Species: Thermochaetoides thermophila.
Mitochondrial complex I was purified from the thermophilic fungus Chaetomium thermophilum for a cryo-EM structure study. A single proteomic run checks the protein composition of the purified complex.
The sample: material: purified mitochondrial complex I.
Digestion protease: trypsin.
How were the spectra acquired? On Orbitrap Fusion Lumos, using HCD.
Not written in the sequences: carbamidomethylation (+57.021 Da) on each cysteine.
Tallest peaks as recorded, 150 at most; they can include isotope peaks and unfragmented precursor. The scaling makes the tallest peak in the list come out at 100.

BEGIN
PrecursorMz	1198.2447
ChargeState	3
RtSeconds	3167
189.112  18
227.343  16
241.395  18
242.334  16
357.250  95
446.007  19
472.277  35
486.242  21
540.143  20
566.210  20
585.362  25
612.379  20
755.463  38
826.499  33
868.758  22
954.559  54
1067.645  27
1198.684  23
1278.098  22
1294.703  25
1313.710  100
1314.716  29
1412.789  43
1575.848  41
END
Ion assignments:
| m/z | ion |
|---|---|
| 1313.710 | y_12 |
| 357.250 | y_3 |
| 954.559 | y_9 |
| 1412.789 | y_13 |
| 1575.848 | y_14 |
| 755.463 | y_7 |
| 472.277 | y_4 |
| 826.499 | y_8 |
| 1314.716 | y_12 M+1 |
| 1067.645 | y_10 |
| 585.362 | y_5 |
Leading candidate: ISDEYAADFNKGFNSATGEYVDMIQAGILDPLK
How sure: 0.90
Molecular formula: C160H242N38O54S
Mass error: +1.2 ppm
Share of listed intensity explained: 67%
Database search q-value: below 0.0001
Species: Chaetomium thermophilum
Measured neutral mass: 3591.712 Da